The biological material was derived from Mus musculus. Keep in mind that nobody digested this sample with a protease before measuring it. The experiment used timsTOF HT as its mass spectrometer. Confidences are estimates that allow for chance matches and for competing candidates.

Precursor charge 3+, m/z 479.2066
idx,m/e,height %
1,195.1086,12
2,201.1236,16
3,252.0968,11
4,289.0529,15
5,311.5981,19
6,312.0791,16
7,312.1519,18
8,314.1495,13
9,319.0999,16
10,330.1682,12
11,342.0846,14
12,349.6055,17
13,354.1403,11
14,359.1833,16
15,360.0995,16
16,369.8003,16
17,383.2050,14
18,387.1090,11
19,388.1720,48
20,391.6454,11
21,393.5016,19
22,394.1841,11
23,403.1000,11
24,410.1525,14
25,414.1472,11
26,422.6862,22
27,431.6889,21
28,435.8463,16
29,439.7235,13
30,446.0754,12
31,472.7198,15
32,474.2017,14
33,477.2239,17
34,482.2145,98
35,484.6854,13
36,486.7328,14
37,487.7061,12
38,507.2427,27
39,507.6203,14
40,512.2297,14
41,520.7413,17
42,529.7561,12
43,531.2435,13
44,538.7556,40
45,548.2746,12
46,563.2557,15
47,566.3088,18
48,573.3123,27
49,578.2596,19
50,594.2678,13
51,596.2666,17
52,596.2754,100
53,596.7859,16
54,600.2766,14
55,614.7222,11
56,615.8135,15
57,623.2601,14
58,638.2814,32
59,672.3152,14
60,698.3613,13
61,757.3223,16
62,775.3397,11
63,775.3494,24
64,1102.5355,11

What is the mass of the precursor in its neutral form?
A neutral mass of 1434.598 Da follows from (m/z − 1.00728) × 3.

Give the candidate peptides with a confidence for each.
DEDLTSHMKSGES (firm, 99%)

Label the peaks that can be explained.
y9++ (482.2145), y7++ (388.1720), y10++ (538.7556), y6 (638.2814), y5 (507.2427), y8-H2O++ (422.6862), y8++ (431.6889), y11++ (596.2666), y7-H2O (757.3223), b3 (360.0995), int DLT (330.1682), y10-H2O++ (529.7561), y7 (775.3397)

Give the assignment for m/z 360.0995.
The ion b3 accounts for m/z 360.0995: the first 3 residues (DED), charge 1+.